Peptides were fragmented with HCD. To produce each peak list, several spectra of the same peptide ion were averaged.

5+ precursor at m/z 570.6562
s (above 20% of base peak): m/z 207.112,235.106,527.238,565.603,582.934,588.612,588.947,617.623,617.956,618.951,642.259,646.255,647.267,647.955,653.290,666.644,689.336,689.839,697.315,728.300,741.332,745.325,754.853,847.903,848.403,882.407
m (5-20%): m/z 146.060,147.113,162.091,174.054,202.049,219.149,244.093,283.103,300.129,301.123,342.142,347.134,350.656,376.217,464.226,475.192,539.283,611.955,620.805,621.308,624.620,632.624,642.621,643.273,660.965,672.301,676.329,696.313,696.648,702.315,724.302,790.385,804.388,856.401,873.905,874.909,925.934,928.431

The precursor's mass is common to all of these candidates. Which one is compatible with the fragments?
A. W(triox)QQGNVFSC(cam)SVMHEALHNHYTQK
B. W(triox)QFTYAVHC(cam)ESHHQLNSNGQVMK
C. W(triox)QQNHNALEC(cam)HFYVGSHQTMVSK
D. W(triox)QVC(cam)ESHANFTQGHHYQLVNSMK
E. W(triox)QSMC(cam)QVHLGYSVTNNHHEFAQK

(A)
b and y ions matched in the spectrum: 14 for A, 3 for B, 1 for C, 1 for D and 1 for E.

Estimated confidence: 99%
Fragment matches: y1 = 147.11; y3 = 376.22; y4 = 539.28; y5 = 676.33; y6 = 790.39; y7++ = 464.23; y10++ = 620.81; y11++ = 689.34; y12++ = 754.85; y13++ = 804.39; y14++ = 847.90; y14+++ = 565.60; y15+++ = 618.95; y16+++ = 647.96; QGN internal = 300.13; C(cam)SV internal = 347.13; y10++ isotope = 621.31; y11++ isotope = 689.84; y14++ isotope = 848.40